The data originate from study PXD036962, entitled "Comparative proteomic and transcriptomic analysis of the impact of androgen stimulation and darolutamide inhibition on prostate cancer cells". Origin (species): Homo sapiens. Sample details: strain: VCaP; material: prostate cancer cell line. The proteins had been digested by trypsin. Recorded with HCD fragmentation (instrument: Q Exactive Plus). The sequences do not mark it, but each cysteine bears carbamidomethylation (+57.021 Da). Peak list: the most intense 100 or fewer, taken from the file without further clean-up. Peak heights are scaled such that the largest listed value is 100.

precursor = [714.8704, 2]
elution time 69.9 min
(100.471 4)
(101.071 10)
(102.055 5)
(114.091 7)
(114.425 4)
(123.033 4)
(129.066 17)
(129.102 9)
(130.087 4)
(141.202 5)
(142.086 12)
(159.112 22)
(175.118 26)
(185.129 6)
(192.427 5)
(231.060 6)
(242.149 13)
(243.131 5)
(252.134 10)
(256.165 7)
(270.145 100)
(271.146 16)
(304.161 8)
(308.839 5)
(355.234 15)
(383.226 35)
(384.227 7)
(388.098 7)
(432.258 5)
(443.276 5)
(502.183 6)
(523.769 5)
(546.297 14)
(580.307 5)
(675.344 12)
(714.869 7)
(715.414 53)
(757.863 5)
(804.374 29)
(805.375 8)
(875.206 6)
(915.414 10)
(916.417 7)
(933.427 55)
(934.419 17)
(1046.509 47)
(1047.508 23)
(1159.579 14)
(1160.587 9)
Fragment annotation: 175.118 y1 | 304.161 y2 | 432.258 y3 | 546.297 y4 | 675.344 y5 | 804.374 y6 | 933.427 y7 | 1046.509 y8 | 523.769 y8++ | 1159.579 y9 | 580.307 y9++ | 142.086 b1 | 270.145 b2 | 383.226 b3 | 915.414 y7-H2O | 252.134 b2-H2O | 114.091 a1 | 242.149 a2 | 355.234 a3 | 714.869 parent++ | 243.131 int. LE | 101.071 immonium Q | 102.055 immonium E | 271.146 b2 13C | 384.227 b3 13C | 805.375 y6 13C | 916.417 y7-H2O 13C | 1047.508 y8 13C | 1160.587 y9 13C
Peptide: [Formyl]-LQLLEEENKER (85%)
PTMs: formylation on the N-terminus
Formula: C60H101N17O23
Calculated monoisotopic mass: 1427.7256 Da
Error: +0.4 ppm
Bond coverage: 10 of 10
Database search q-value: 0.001
Protein match: Mitochondrial fission factor (MFF, Q9GZY8)
Location: 307-317
Stretches of unproven order: none